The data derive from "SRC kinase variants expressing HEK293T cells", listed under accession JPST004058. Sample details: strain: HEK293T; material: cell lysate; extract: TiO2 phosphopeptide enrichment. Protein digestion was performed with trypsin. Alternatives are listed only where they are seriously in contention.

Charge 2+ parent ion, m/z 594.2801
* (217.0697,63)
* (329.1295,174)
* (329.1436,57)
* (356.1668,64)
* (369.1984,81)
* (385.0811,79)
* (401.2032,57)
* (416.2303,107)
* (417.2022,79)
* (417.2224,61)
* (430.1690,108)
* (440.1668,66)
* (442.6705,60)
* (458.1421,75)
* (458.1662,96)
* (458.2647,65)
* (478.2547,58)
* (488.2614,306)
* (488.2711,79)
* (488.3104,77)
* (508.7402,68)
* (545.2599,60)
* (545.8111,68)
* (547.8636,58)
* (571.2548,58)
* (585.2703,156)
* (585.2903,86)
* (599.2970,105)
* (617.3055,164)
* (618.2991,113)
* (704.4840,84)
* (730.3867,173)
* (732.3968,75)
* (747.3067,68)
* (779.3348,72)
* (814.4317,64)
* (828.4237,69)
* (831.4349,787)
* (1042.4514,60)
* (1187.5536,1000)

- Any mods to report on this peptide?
  Yes. Present: phosphorylation on Y1.

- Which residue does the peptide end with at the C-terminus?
  The residue is lysine (K).

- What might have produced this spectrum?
  Y(+79.97)LTLEGFHK [confident, 99%]

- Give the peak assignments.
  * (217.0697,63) none
* (329.1295,174) a2
* (329.1436,57) none
* (356.1668,64) none
* (369.1984,81) none
* (385.0811,79) none
* (401.2032,57) int(TLEG)
* (416.2303,107) none
* (417.2022,79) none
* (417.2224,61) none
* (430.1690,108) a3
* (440.1668,66) none
* (442.6705,60) none
* (458.1421,75) none
* (458.1662,96) b3
* (458.2647,65) none
* (478.2547,58) none
* (488.2614,306) y4
* (488.2711,79) none
* (488.3104,77) none
* (508.7402,68) none
* (545.2599,60) none
* (545.8111,68) none
* (547.8636,58) none
* (571.2548,58) b4
* (585.2703,156) precursor-H2O^2
* (585.2903,86) none
* (599.2970,105) y5-H2O
* (617.3055,164) y5
* (618.2991,113) none
* (704.4840,84) none
* (730.3867,173) y6
* (732.3968,75) none
* (747.3067,68) none
* (779.3348,72) none
* (814.4317,64) none
* (828.4237,69) none
* (831.4349,787) y7
* (1042.4514,60) none
* (1187.5536,1000) precursor

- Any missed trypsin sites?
  No, none.

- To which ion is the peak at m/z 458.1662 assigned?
  That's b3 at m/z 458.1662, in other words the first 3 residues (YLT), charge 1+.

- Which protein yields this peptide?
  Probable E3 ubiquitin-protein ligase HECTD4 (HECTD4, Q9Y4D8), residues 3407 to 3415.

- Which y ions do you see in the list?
  y4, y5, y6 and y7.